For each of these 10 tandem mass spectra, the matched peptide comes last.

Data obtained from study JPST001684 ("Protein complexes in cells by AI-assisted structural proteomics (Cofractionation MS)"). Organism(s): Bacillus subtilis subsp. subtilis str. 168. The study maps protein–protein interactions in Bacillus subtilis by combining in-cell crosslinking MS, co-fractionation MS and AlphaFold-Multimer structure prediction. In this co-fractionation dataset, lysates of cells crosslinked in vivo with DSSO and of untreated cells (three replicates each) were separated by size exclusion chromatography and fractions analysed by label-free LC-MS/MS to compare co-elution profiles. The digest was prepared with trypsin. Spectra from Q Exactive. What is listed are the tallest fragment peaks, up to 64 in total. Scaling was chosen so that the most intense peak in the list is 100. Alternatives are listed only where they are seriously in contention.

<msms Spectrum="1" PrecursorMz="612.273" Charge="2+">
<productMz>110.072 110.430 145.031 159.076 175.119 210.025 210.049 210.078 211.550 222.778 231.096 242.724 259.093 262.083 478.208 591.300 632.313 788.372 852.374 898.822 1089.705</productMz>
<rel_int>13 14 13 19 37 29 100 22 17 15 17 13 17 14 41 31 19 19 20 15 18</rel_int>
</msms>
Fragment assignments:
y(1)	175.119
y(3)	478.208
y(4)	591.300
y(6)	852.374
b(2)	259.093
y(6)-CH4SO	788.372
a(2)	231.096
Best hit: EEINM[+15.9949]IC[+71.0371]ER
Est. probability: 90%
Source protein: Surfactin synthase subunit 1 (srfAA, P27206)

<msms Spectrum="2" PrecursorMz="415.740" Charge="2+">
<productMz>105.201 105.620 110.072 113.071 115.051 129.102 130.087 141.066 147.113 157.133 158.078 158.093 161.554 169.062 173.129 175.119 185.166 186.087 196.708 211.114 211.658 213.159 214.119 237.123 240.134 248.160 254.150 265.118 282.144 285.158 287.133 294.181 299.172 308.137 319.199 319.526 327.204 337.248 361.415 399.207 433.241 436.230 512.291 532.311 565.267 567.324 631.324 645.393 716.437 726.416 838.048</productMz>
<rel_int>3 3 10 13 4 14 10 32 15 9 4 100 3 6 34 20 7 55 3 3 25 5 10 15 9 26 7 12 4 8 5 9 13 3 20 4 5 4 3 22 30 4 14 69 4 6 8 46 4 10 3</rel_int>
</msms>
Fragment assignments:
y(1)	147.113
y(2)	248.160
y(3)	319.199
y(4)	433.241
y(5)	532.311
y(6)	645.393
y(7)	716.437
b(2)	186.087
b(3)	299.172
y(1)-H2O	129.102
y(1)-NH3	130.087
b(2)-NH3	169.062
b(3)-NH3	282.144
a(2)	158.093
int. IV-CO	185.166
int. IV	213.159
int. VN	214.119
int. VNA	285.158
int. NAT	287.133
int. IVN	327.204
Best hit: NAIVNATK
Est. probability: 99%
Molecular formula: C35H63N11O12
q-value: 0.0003
Source protein: DNA mismatch repair protein MutS (mutS, P49849)
Order not fixed by the main ion series: none

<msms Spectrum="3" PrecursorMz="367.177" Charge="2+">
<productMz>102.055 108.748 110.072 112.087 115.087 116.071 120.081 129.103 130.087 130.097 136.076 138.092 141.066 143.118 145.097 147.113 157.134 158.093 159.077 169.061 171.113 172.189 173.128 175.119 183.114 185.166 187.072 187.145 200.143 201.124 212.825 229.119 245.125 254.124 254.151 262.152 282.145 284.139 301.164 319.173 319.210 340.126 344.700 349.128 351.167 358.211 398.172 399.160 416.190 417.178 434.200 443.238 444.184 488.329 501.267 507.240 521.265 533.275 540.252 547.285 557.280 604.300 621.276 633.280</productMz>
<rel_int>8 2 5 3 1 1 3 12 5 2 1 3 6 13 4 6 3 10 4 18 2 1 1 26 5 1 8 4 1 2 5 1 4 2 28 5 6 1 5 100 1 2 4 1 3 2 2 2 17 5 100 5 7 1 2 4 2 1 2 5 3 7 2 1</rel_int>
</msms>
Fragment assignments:
y(1)	175.119
y(2)	262.152
y(3)	319.173
y(4)	434.200
y(5)	547.285
b(2)	187.072
y(1)-NH3	158.093
y(2)-NH3	245.125
y(3)-H2O	301.164
y(4)-H2O	416.190
y(4)-NH3	417.178
b(2)-H2O	169.061
b(3)-H2O	282.145
a(1)	102.055
a(2)	159.077
int. GI-CO	143.118
int. GI	171.113
int. ID-CO	201.124
int. ID	229.119
immonium R-NH3	112.087
Best hit: EGIDGSR
Est. probability: 99%
Molecular formula: C28H48N10O13
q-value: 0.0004
Source protein: Type II methyltransferase M2.BsuMI (ydiP, O34680)
Order not fixed by the main ion series: E1-G2

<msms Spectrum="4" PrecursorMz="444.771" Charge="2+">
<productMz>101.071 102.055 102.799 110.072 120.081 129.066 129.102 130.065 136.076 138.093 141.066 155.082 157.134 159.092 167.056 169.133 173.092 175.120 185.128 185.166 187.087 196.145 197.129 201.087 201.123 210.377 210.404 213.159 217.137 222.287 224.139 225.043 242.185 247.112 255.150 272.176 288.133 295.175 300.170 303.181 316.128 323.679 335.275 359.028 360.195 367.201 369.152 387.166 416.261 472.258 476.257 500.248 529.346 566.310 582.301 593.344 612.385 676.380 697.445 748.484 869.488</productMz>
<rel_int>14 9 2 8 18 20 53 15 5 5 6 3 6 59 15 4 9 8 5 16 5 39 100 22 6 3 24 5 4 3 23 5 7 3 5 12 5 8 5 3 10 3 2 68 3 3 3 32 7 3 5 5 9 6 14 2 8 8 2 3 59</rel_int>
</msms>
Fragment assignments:
y(1)	175.120
y(3)	303.181
y(4)	416.261
y(5)	529.346
y(6)	676.380
b(2)	213.159
b(3)	360.195
y(6)-CH4SO	612.385
a(2)	185.166
Best hit: LVM[+15.9949]LLAGR
Est. probability: 90%
Molecular formula: C39H73N11O10S
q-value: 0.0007
Source protein: Aspartate--tRNA(Asp/Asn) ligase (aspS, O32038)
Order not fixed by the main ion series: L1-V2, A6-G7

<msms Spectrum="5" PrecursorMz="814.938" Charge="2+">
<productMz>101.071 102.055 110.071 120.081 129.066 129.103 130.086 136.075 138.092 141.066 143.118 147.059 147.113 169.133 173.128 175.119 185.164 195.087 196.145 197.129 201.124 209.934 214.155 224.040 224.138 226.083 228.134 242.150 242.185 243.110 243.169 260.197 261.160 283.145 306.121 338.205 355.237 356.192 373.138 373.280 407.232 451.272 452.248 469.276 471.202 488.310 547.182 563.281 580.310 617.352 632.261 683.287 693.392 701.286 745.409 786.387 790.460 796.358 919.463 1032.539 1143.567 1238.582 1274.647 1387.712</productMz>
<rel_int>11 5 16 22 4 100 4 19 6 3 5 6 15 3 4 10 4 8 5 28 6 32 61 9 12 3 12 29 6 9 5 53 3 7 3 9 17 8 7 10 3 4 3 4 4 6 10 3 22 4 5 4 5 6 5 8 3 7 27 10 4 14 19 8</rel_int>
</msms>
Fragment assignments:
y(2)	260.197
y(3)	373.280
y(4)	488.310
y(5)	617.352
y(6)	745.409
y(7)	919.463
y(8)	1032.539
y(10)	1274.647
y(11)	1387.712
b(2)	242.150
b(3)	355.237
b(4)	469.276
y(2)-H2O	242.185
y(2)-NH3	243.169
y(9)-NH3	1143.567
b(2)-H2O	224.138
b(3)-NH3	338.205
b(4)-H2O	451.272
b(4)-NH3	452.248
b(5)-NH3	580.310
b(6)-NH3	693.392
b(10)-H2O	1238.582
a(1)	101.071
a(2)	214.155
int. LN	228.134
int. NQ	243.110
int. LNQ	356.192
int. QED	373.138
int. C[+71.0371]QED	547.182
immonium E	102.055
Best hit: QLLNQLC[+71.0371]QEDIKI
Est. probability: 90%
Source protein: Probable nitronate monooxygenase (yrpB, O05413)

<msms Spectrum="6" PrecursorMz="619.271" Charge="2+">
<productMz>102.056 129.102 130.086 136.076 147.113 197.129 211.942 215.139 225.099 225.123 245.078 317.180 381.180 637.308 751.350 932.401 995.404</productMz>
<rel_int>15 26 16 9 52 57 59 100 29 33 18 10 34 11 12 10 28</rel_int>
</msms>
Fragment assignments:
y(1)	147.113
y(3)	381.180
y(5)	637.308
y(6)	751.350
y(8)	995.404
y(1)-H2O	129.102
y(1)-NH3	130.086
y(3)-CH4SO	317.180
b(2)-H2O	225.123
a(1)	102.056
a(2)	215.139
int. DE	245.078
Best hit: ELDENQQSM[+15.9949]K
Est. probability: 99%
Molecular formula: C48H80N14O22S
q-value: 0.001
Source protein: SPbeta prophage-derived pesticidal crystal protein-like YokG (yokG, O32000)
Order not fixed by the main ion series: E1-L2, D3-E4, S8-M9

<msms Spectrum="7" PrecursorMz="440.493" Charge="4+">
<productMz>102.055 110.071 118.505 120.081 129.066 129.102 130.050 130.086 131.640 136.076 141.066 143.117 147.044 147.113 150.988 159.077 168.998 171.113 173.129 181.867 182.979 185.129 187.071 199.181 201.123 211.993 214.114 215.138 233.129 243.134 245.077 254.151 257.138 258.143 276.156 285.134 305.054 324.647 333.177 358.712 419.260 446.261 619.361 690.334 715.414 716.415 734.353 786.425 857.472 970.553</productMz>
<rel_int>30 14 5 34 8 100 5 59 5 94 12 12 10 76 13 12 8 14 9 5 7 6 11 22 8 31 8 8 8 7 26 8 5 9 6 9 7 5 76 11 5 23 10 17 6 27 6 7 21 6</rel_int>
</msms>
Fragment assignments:
y(1)	147.113
y(2)	276.156
y(3)	333.177
y(4)	446.261
y(6)	690.334
b(9)	970.553
y(1)-H2O	129.102
y(1)-NH3	130.086
y(2)-H2O	258.143
immonium E	102.055
Best hit: KASKEELLAVDEIGEK
Est. probability: 90%
Molecular formula: C76H131N19O28
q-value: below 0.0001
Source protein: DNA ligase (ligA, O31498)
Order not fixed by the main ion series: K1-A9, D11-E12

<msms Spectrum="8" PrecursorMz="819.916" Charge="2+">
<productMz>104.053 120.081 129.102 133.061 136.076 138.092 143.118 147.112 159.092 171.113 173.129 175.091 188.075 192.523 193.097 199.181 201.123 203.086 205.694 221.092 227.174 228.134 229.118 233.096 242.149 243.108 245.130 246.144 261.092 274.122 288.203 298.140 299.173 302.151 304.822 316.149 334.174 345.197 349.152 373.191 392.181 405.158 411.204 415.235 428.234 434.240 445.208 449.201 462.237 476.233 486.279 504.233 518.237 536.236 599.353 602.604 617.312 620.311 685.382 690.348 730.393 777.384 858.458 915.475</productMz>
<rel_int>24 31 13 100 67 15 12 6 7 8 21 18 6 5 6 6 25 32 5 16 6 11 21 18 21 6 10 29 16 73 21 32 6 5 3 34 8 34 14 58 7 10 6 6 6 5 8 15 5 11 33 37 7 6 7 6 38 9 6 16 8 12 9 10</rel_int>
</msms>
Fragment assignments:
y(1)	133.061
y(2)	246.144
b(2)	203.086
b(3)	274.122
b(4)	373.191
b(5)	504.233
b(6)	617.312
b(7)	730.393
b(8)	858.458
b(9)	915.475
y(2)-H2O	228.134
y(2)-NH3	229.118
y(3)-NH3	316.149
a(2)	175.091
a(4)	345.197
a(5)	476.233
int. AV-CO	143.118
int. AV	171.113
int. SL-CO	173.129
int. GY-CO	193.097
int. IL-CO	199.181
int. SL	201.123
int. GY	221.092
int. IL	227.174
int. LQ	242.149
int. MI	245.130
int. LQG	299.173
int. AVM	302.151
int. GYL	334.174
int. QGY	349.152
int. YLD	392.181
int. AVMI	415.235
int. GYLD	449.201
int. LQGY	462.237
immonium M	104.053
immonium Y	136.076
Best hit: MAAVMILQGYLDSLN
Est. probability: 99%
Molecular formula: C72H119N17O22S2
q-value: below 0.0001
Source protein: Putative pre-16S rRNA nuclease (yrrK, O34634)
Order not fixed by the main ion series: M1-A2, Y10-S13

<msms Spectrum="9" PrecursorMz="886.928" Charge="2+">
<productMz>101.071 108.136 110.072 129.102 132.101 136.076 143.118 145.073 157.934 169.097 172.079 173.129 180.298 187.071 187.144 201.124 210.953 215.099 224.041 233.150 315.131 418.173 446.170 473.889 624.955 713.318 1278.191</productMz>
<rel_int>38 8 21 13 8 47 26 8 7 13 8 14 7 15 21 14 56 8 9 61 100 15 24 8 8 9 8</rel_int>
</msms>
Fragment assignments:
y(1)	132.101
y(2)	233.150
b(2)	187.071
b(3)	315.131
b(4)	446.170
b(7)	713.318
a(4)	418.173
immonium Q	101.071
Best hit: ADQMPAVNTNQEAAVTI
Est. probability: 90%
Molecular formula: C73H121N21O28S
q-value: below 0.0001
Source protein: Carbamoyl phosphate synthase pyrimidine-specific large chain (pyrAB, P25994)
Order not fixed by the main ion series: A1-D2, P5-V7, N8-V15

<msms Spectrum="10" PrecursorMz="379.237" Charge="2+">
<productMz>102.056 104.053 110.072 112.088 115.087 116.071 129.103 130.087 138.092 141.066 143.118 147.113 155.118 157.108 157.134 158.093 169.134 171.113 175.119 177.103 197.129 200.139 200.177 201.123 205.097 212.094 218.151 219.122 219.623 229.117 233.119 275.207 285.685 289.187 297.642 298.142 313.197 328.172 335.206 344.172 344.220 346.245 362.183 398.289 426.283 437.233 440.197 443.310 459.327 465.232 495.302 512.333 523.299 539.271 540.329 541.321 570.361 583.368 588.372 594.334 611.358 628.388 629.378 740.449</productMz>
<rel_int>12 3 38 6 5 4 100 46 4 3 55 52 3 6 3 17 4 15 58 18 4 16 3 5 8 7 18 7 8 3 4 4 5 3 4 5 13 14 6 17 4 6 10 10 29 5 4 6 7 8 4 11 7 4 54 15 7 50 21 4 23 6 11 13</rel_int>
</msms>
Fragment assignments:
y(1)	147.113
y(2)	218.151
b(3)	313.197
b(4)	426.283
b(5)	540.329
b(6)	611.358
y(1)-H2O	129.103
y(1)-NH3	130.087
y(2)-H2O	200.139
y(2)-NH3	201.123
b(5)-NH3	523.299
b(6)-NH3	594.334
a(4)	398.289
a(5)	512.333
a(6)	583.368
immonium R-NH3	112.088
Best hit: RVGLNAK
Est. probability: 95%
Molecular formula: C32H60N12O9
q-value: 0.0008
Source protein: HTH-type transcriptional regulator MhqR (mhqR, O31672)
Order not fixed by the main ion series: R1-G3